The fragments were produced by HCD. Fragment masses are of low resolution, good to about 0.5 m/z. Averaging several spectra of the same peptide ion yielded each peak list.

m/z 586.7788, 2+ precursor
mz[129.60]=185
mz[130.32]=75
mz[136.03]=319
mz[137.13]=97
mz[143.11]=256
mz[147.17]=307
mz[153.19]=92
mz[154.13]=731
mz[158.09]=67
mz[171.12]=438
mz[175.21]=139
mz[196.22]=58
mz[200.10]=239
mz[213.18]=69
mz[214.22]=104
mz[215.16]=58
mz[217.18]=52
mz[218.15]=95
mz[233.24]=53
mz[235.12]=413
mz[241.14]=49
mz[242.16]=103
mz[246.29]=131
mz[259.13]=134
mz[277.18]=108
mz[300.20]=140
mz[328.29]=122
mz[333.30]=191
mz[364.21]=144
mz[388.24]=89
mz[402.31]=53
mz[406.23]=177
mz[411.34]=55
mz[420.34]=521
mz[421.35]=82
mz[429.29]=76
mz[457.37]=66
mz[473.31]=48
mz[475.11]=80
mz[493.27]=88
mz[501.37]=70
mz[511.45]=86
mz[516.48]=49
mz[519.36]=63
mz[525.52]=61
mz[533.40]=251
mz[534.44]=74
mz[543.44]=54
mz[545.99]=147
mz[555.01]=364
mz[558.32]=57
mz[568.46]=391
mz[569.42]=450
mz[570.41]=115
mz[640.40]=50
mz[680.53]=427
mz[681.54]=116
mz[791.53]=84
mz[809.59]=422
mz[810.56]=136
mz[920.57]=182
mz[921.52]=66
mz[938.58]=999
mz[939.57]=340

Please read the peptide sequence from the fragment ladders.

From precursor m/z 586.7788 and charge 2+, the neutral mass comes to 1171.543 Da.

y-ion series, C-terminus onward, starting at 19.018 (water plus a proton):
y1 147.17: +128.15 = K/Q
y2 246.29: +99.12 = V
y3 333.30: +87.01 = S
y4 420.34: +87.04 = S
y5 533.40: +113.06 = L/I
y6 680.53: +147.13 = F
y7 809.59: +129.06 = E
y8 938.58: +128.99 = E
The last y ion falls 233.97 short of MH+, which corresponds to residues not identified by this step

Reading the b ions from the N-terminus, with a proton (1.007) as the start:
b? 235.12: +234.11 = residues not identified by this step
b? 364.21: +129.09 = E
b? 493.27: +129.06 = E
b? 640.40: +147.13 = F

Putting the steps together: <234.11>EEFLSSV(K/Q). This is not a full sequence. Any L could be I.

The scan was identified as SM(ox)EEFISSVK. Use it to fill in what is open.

234.11: SM(ox), 234.067 by calculation
The peptide's calculated mass is 1171.543 Da.

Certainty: 99%
Peaks accounted for: y1 147.17, y2 246.29, y3 333.30, y4 420.34, y5 533.40, y6 680.53, y7 809.59, y8 938.58, y9 2+ 543.44, b2 235.12, b3 364.21, b4 493.27, b5 640.40, y4-H2O 402.31, y5-NH3 516.48, y7-H2O 791.53, y8-H2O 920.57, b2-H2O 217.18, b2-NH3 218.15, b4-H2O 475.11, y4 isotope 421.35, y5 isotope 534.44, y6 isotope 681.54, y7 isotope 810.56, y8 isotope 939.57